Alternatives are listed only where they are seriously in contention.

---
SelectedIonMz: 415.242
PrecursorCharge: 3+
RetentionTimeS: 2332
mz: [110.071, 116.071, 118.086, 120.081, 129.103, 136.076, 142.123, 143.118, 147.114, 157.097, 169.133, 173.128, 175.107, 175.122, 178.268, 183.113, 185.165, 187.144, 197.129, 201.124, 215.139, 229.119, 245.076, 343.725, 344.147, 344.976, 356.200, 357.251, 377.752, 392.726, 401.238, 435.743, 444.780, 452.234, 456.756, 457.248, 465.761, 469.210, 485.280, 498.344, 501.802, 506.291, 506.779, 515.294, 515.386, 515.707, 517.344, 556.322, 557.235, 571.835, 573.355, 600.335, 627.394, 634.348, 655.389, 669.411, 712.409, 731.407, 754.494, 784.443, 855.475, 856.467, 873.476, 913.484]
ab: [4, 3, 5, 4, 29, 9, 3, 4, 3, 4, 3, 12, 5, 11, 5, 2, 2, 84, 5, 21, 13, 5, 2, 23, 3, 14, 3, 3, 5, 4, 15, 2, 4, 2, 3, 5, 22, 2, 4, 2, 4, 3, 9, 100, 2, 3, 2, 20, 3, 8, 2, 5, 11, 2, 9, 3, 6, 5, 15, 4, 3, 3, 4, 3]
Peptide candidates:
* TIVEDINKRR: almost certain
PTMs: none
Share of listed intensity explained: 59%
Backbone bonds with an ion: 8 of 9
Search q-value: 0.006
Ions assigned: y8^2+ 515.294, a2 187.144, y5^2+ 343.725, y7^2+ 465.761, int(VE-28) 201.124, y6^2+ 401.238, b2 215.139, y1 175.122, y8-17^2+ 506.779, y9^2+ 571.835, b8^2+ 457.248, b2-18 197.129, int(VE) 229.119, y6-17 784.443, y6-17^2+ 392.726, int(VED) 344.147, y7-18^2+ 456.756, y8-18^2+ 506.291, y5-17 669.411, int(ED) 245.076, y4 573.355

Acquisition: The sample was prepared from Homo sapiens. Experimental condition: clinical group: acute myeloid leukemia; extract: HLA-bound peptides (immunoprecipitation). The experiment did not involve protease digestion of the sample. Fragmented using HCD.